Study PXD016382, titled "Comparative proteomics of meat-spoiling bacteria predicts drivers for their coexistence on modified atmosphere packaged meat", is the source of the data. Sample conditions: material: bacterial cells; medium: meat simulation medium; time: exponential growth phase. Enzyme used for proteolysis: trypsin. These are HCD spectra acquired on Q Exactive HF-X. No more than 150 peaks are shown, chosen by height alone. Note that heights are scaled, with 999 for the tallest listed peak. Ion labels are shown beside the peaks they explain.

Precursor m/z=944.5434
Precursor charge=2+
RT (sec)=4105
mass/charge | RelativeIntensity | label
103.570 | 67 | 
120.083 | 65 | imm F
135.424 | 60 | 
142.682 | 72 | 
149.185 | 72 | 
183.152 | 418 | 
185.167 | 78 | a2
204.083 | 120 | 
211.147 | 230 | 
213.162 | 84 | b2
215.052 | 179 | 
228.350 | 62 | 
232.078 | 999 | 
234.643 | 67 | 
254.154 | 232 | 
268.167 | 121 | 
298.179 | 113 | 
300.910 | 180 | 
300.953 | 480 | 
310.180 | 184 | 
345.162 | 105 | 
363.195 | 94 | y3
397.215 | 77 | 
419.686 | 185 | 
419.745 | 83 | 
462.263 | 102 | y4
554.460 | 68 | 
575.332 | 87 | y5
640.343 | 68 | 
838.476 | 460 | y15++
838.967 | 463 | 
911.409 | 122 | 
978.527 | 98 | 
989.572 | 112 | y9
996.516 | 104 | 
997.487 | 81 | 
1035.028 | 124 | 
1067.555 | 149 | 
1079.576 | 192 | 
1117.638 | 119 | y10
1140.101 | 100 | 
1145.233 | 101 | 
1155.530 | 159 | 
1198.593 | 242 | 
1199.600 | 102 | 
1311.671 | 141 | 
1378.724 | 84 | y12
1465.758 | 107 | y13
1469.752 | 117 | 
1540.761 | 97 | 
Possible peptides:
1. LVPLSNFQVMAILVTDK - strong, 90%
Precursor error: +9.7 ppm
Share of listed intensity explained: 17%
Bond coverage: 8 of 16
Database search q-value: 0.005
Taxon: Carnobacterium divergens
Precursor neutral mass: 1887.072 Da
Order taken from the database: L1-V2, P3-L4, N6-F7, V9-I12, T15-K17